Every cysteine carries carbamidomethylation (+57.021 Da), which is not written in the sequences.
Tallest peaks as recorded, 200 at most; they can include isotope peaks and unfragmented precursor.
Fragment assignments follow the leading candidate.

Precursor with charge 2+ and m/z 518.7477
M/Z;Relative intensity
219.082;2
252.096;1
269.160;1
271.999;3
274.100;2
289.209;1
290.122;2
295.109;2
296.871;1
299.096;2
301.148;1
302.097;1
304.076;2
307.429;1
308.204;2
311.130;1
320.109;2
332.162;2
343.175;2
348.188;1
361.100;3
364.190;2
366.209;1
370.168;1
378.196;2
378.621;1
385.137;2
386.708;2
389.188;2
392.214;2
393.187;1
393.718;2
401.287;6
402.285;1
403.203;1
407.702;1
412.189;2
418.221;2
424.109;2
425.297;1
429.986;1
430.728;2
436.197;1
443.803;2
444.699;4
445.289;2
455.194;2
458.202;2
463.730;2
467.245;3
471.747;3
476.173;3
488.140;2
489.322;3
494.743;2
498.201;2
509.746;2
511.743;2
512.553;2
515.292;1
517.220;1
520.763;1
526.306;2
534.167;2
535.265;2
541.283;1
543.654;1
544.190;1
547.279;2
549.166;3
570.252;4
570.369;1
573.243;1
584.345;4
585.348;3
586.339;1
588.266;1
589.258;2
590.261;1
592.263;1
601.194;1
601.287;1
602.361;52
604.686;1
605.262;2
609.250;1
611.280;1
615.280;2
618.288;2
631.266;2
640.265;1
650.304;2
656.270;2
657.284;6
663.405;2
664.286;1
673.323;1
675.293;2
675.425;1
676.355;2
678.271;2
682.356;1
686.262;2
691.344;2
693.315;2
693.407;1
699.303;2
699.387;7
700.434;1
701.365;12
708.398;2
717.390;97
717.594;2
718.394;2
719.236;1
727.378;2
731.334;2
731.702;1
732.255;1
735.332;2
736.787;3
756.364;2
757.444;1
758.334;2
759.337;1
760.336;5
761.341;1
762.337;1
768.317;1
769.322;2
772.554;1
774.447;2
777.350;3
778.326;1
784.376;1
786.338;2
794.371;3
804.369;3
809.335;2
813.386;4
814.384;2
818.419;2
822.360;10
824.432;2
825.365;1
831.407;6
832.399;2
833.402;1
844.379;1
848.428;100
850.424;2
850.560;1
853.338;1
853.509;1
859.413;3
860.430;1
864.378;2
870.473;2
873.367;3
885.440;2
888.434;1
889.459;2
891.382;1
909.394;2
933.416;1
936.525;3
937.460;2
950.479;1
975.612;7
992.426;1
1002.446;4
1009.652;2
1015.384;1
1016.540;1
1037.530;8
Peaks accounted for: 302.10 b(3)-H2O, 320.11 b(3), 401.29 y(3), 509.75 prec-H2O++, 584.35 y(5)-H2O, 585.35 y(5)-H2O M+1, 602.36 y(5), 717.39 y(6), 718.39 y(6) M+1, 831.41 y(7)-NH3, 848.43 y(7)
First choice: GMMDNSIIR (98%)
PTMs: none; Theoretical neutral mass: 1035.4841 Da; Precursor mass error: -3.2 ppm; Share of listed intensity explained: 47%; Backbone bonds with an ion: 4 of 8; Protein: Glycosyl-hydrolase 97 C-terminal, oligomerisation (SAMN05444388_11730, A0A1M5VFI7); Protein positions: 379-387; Organism: Flavobacterium johnsoniae

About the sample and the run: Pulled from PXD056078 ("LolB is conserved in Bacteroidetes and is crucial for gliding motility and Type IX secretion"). The sample material stems from Flavobacterium johnsoniae. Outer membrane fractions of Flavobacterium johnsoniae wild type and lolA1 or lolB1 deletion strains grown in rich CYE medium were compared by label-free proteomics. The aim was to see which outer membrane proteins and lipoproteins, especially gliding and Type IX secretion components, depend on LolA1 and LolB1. Cleaved with trypsin. The spectra were recorded on timsTOF Pro.